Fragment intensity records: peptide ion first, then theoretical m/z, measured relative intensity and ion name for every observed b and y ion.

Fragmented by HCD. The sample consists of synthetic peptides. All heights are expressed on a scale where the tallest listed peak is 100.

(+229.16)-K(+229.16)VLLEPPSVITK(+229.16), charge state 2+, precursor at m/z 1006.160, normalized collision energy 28
376.276 18 y1
477.323 21 y2
485.810 1 y7^2
569.884 3 b6^2
587.428 24 b1
590.407 14 y3
661.926 4 b8^2
686.497 16 b2
689.476 5 y4
711.460 4 b9^2
768.002 3 b10^2
776.508 2 y5
799.581 20 b3
873.561 8 y6
912.665 24 b4
970.613 100 y7
1041.707 95 b5
1099.656 15 y8
1138.760 4 b6
1212.740 11 y9
1322.845 3 b8
1325.824 12 y10
1421.913 6 b9
1424.893 12 y11
1534.997 7 b10
1636.045 3 b11

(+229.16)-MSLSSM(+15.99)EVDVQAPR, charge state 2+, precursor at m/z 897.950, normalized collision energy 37
175.119 17 y1
272.172 20 y2
343.209 10 y3
361.211 30 b1
448.243 34 b2
471.267 9 y4
561.327 22 b3
570.336 100 y5
648.359 20 b4
685.363 8 y6
735.391 13 b5
784.431 12 y7
882.426 3 b6
913.474 9 y8
1011.469 4 b7
1225.564 5 b9
1234.573 2 y11
1324.633 2 b10
1347.657 2 y12

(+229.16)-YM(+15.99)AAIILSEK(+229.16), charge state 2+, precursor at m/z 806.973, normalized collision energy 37
376.276 100 y1
393.234 68 b1
505.318 33 y2
540.269 21 b2
592.350 76 y3
611.306 15 b3
682.343 30 b4
705.434 69 y4
795.427 29 b5
818.518 64 y5
908.511 17 b6
931.603 31 y6
1002.640 25 y7
1021.595 8 b7
1073.677 22 y8
1108.627 2 b8
1220.712 2 y9
1237.670 3 b9

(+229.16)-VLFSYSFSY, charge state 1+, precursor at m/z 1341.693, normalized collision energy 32
269.113 4 y2
329.239 83 b1
416.182 2 y3
442.323 100 b2
589.391 88 b3
676.423 97 b4
839.486 61 b5
926.518 83 b6
1073.587 27 b7
1160.619 32 b8

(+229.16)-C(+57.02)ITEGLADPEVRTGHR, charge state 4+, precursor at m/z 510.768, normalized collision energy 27
175.119 11 y1
317.842 2 y8^3
363.212 13 y6^2
390.201 16 b1
427.733 1 y7^2
470.247 2 y4
476.260 100 y8^2
503.285 16 b2
533.773 9 y9^2
569.292 27 y10^2
604.333 10 b3
625.834 5 y11^2
654.344 24 y12^2
718.866 10 y13^2
733.375 8 b4
769.390 1 y14^2
790.397 27 b5
903.481 2 b6

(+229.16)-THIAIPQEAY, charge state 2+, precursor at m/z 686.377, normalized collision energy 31
182.081 7 y1
253.118 3 y2
331.218 2 b1
383.245 9 b5^2
431.771 2 b6^2
468.277 12 b2
495.800 3 b7^2
510.219 1 y4
560.322 5 b8^2
581.361 19 b3
595.840 2 b9^2
607.272 23 y5
652.398 77 b4
765.482 100 b5
990.593 3 b7
1119.636 1 b8

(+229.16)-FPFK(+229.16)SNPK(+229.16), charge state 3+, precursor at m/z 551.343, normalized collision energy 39
237.168 2 y2^2
376.276 11 y1
377.239 56 b1
473.328 48 y2
489.812 7 b4^2
516.334 7 y5^2
533.328 5 b5^2
587.371 6 y3
589.869 7 y6^2
590.350 18 b6^2
621.360 2 b3
638.395 100 y7^2
674.403 13 y4
1179.693 2 b6

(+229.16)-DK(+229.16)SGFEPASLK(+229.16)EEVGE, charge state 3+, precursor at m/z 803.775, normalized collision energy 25
148.060 1 y1
205.082 3 y2
304.150 4 y3
345.197 9 b1
351.731 3 b2^2
395.247 3 b3^2
423.758 4 b4^2
497.292 14 b5^2
561.813 100 b6^2
562.235 1 y5
610.340 6 b7^2
644.353 30 y10^2
645.858 22 b8^2
689.374 10 b9^2
708.875 1 y11^2
745.916 10 b10^2
919.493 4 y6
924.545 6 b11^2
993.577 1 b5
1032.578 3 y7
1033.065 4 y15^2
1053.588 3 b13^2
1119.609 3 y8
1122.620 7 b6
1287.699 9 y10

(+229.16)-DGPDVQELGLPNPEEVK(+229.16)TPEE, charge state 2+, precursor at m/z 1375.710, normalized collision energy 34
345.197 52 b1
374.156 8 y3
402.219 13 b2
475.203 5 y4
499.271 3 b3
614.298 100 b4
713.367 26 b5
832.461 31 y5
841.425 23 b6
931.530 14 y6
970.468 38 b7
1060.572 8 y7
1083.552 23 b8
1138.612 17 b17^2
1140.573 38 b9
1189.136 14 b18^2
1189.615 30 y8
1237.663 2 b19^2
1253.657 45 b10
1286.668 18 y9
1302.184 2 b20^2
1350.710 3 b11
1400.711 2 y10
1464.753 8 b12
1497.763 23 y11
1610.848 2 y12
1667.869 4 y13
1690.849 1 b14
1780.953 1 y14
1819.891 2 b15
1918.960 1 b16

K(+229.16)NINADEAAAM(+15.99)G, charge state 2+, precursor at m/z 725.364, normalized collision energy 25
223.075 100 y2
294.112 86 y3
365.149 30 y4
436.186 13 y5
443.253 6 b6^2
472.308 6 b2
507.775 30 b7^2
543.293 65 b8^2
578.812 98 b9^2
585.392 12 b3
614.330 76 b10^2
687.848 19 b11^2
699.435 9 b4
770.472 15 b5
885.499 17 b6
1014.542 26 b7
1085.579 58 b8
1156.616 67 b9
1227.653 53 b10

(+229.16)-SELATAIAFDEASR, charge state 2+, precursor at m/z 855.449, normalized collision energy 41
175.119 47 y1
262.151 10 y2
317.202 31 b1
333.188 40 y3
446.245 81 b2
462.231 100 y4
559.329 37 b3
577.258 8 y5
630.366 30 b4
724.326 4 y6
731.414 27 b5
795.363 9 y7
802.451 40 b6
908.447 6 y8
915.535 12 b7
979.484 7 y9
986.572 8 b8
1080.532 7 y10
1151.569 9 y11
1248.667 2 b10
1264.653 6 y12
1393.696 1 y13
1535.779 1 b13

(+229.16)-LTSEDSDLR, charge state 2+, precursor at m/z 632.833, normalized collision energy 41
175.119 24 y1
288.203 100 y2
343.254 12 b1
403.230 1 y3
444.302 7 b2
490.262 11 y4
531.334 4 b3
605.289 3 y5
660.377 6 b4
775.404 15 b5
821.364 2 y7
862.436 3 b6
922.411 5 y8
977.462 23 b7

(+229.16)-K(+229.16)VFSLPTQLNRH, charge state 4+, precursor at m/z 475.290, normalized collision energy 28
156.077 8 y1
270.156 4 y4^2
289.159 1 y7^3
294.218 1 b1^2
312.178 1 y2
334.185 2 y5^2
343.752 2 b2^2
417.286 5 b3^2
426.221 15 y3
433.236 10 y7^2
460.802 45 b4^2
517.344 100 b5^2
539.305 23 y4
581.694 7 b11^3
616.394 12 b7^2
667.363 12 y5
680.424 5 b8^2
768.411 5 y6
865.464 2 y7